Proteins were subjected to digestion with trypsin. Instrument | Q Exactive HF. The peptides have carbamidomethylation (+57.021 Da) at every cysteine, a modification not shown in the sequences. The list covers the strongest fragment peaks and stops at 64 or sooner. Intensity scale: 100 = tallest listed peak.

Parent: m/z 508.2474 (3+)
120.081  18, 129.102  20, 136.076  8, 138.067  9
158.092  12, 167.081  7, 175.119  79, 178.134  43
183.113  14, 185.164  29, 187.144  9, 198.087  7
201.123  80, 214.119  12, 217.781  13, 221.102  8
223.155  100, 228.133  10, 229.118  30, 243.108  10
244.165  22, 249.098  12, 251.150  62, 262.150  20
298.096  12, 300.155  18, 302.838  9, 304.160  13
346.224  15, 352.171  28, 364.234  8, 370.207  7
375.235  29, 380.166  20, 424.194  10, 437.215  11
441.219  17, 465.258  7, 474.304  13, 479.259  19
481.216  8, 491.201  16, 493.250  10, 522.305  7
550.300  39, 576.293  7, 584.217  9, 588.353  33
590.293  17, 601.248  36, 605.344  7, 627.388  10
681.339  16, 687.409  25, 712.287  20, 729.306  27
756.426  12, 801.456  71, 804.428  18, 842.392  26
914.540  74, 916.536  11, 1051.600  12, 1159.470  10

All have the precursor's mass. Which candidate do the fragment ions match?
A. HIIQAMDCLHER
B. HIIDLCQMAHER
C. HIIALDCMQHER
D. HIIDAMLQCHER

Result: D, HIIDAMLQCHER. A count of matched b and y ions gives 5 for A, 6 for B, 5 for C and 11 for D.

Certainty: 99%
Matched peaks:
y1-NH3: 158.092
y1: 175.119
a2: 223.155
b2: 251.150
int. IDA: 300.155
y2: 304.160
b3-H2O: 346.224
b3: 364.234
y3-NH3: 424.194
y3: 441.219
b4: 479.259
a5: 522.305
b5: 550.300
y4-NH3: 584.217
y4: 601.248
b6: 681.339
y5-NH3: 712.287
y5: 729.306
y6: 842.392
Apparently also in the isolation window: VEGGQHLNVNVLSR, charge 3, m/z 507.94; its peaks: b2 229.118, y2 262.150, y3 375.235, y4 474.304, y6 687.409, y7 801.456, y8 914.540, y9 1051.600